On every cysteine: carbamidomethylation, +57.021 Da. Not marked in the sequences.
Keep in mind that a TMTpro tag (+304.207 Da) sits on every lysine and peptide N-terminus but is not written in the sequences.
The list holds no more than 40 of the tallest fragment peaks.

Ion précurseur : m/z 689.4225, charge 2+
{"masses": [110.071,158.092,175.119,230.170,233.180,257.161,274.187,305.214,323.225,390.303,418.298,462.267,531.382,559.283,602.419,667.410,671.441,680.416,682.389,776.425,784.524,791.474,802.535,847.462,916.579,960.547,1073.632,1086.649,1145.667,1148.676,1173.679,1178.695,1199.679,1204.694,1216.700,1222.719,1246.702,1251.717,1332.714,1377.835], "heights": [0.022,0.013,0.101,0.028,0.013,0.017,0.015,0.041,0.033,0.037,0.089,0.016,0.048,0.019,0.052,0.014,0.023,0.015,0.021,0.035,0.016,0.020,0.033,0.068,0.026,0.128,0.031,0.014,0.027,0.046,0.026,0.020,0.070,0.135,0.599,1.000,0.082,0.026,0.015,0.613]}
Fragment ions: 175.119 (y1); 274.187 (y2); 462.267 (y4); 776.425 (y7); 847.462 (y8); 960.547 (y9); 418.298 (b1); 531.382 (b2); 602.419 (b3); 802.535 (b5); 916.579 (b6); 158.092 (y1-NH3); 257.161 (y2-NH3); 559.283 (y5-NH3); 671.441 (b4-H2O); 784.524 (b5-H2O); 1086.649 (b8-H2O); 390.303 (a1); 680.416 (parent-H2O^2); 1377.835 (parent); 305.214 (tag ion)
Shortlist:
1. LLASINSTVR, 99%
Modifications: only the fixed ones; Formula: C54[13C]7H109N15[15N]2O18; Theoretical neutral mass: 1376.8312 Da; Precursor error: -0.5 ppm; Bonds covered: 7 of 9; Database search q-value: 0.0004; Protein: DNA damage-binding protein 1 (Ddb1, Q9ESW0)

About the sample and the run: The sample comes from Rattus norvegicus. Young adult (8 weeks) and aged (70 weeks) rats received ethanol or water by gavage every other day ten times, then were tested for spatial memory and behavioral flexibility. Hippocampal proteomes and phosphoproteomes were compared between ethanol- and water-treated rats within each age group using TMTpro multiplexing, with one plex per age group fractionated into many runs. Protein digestion was performed with trypsin. The spectra were recorded on Q Exactive HF.